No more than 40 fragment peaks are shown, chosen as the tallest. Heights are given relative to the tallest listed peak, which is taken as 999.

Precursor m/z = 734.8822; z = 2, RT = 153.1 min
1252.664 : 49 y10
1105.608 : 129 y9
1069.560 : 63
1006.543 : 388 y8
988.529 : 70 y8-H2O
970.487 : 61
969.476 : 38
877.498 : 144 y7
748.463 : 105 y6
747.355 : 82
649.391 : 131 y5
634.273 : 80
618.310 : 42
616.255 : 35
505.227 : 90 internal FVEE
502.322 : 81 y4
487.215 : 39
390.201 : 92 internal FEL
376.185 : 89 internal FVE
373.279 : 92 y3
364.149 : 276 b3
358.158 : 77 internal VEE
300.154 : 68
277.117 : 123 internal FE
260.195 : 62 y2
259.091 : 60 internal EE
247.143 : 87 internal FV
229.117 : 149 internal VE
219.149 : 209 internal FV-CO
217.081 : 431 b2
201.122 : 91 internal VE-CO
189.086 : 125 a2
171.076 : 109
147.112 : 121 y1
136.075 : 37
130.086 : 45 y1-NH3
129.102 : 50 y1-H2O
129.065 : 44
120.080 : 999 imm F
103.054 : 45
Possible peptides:
1) TDFVEEVFELIK | 99%
Mods: none
Monoisotopic mass: 1467.7497 Da
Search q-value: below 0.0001
Source protein: TFAM (MEDL_12468, A0A8S3QLQ9)
Position in protein: 253-264
Protein's organism: Mytilus edulis
Precursor neutral mass: 1467.750 Da

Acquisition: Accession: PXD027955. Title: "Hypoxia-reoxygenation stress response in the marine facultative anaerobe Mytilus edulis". Sample from Mytilus edulis. The study tests how isolated mitochondria of the blue mussel respond to acute hypoxia-reoxygenation stress (10 min anoxia then 15 min reoxygenation) compared with normoxic controls. Enriched mitochondrial phosphoproteins were analysed by label-free LC-MS/MS in five biological replicates per condition. Experimental condition: material: digestive gland mitochondria; extract: phosphoprotein enrichment; treatment: normoxic control. Proteolysis: trypsin. The measurements were made on Q Exactive.